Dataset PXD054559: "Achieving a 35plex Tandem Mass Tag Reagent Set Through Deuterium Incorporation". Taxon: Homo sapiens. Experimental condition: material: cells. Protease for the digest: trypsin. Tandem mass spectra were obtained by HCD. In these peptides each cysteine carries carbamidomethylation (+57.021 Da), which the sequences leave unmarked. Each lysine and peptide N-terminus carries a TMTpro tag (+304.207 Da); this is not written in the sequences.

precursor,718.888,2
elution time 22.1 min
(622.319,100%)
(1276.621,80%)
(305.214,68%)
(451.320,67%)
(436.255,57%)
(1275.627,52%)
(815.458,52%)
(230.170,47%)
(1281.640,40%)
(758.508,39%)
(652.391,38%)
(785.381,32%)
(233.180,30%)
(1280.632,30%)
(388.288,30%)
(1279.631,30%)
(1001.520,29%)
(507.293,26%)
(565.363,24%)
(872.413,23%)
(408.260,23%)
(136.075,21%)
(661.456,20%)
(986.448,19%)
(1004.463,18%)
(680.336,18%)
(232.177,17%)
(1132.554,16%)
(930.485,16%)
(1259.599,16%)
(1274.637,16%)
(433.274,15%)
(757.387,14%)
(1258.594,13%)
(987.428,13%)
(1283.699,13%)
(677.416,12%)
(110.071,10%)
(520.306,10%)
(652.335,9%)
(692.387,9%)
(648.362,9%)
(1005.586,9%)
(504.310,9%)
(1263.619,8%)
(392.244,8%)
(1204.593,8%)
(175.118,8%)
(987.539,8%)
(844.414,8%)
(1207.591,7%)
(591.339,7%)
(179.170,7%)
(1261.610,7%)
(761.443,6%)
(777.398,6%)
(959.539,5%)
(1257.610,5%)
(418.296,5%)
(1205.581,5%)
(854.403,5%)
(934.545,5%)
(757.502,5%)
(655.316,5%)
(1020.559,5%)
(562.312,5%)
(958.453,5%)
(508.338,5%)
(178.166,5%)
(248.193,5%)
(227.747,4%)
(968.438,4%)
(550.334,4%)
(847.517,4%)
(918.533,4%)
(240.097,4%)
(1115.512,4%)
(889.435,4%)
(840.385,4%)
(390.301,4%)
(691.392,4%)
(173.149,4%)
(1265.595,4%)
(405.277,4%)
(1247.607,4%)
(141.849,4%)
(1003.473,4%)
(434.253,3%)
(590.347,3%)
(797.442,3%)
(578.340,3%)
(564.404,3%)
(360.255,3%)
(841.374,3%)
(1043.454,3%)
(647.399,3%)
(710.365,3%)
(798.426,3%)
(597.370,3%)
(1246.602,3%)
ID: MADYSNK
Confidence: 99%
Elemental formula: C50[13C]14H103N11[15N]4O19S
Intensity explained: 42%
Backbone bonds with an ion: 6 of 6
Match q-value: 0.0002
Protein: Pyruvate dehydrogenase phosphatase regulatory subunit, mitochondrial (PDPR, Q8NCN5)
Species: Homo sapiens
Order taken from the database: none
Peak labels:
136.075 → imm. Y
305.214 → tag ion
408.260 → a1
436.255 → b1
451.320 → y1
507.293 → b2
565.363 → y2
622.319 → b3
652.391 → y3
757.387 → a4
785.381 → b4
797.442 → y4-18
798.426 → y4-17
815.458 → y4
844.414 → a5
854.403 → b5-18
872.413 → b5
930.485 → y5
968.438 → b6-18
986.448 → b6
1001.520 → y6